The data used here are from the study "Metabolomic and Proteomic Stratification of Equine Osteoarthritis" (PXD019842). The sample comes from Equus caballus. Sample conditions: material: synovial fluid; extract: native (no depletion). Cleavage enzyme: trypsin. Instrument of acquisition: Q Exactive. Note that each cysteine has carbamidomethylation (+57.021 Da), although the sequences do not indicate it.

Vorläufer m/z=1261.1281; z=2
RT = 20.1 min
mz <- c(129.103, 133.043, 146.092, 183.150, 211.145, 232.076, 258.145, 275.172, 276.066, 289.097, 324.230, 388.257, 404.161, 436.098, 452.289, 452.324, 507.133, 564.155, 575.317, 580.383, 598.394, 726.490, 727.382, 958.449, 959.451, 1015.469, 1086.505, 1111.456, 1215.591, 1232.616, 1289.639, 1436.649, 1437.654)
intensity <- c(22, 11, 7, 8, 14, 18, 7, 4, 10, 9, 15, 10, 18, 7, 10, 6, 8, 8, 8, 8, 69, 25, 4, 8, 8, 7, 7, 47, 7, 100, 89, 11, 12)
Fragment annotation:
258.15  b2
1232.62  b13
1289.64  b14
129.10  y1-H2O
1215.59  b13-NH3
Assignment: KESNLTSTLSGGGGGAAADSLGGKEEK
Confidence: 60%
Observed mass: 2520.242 Da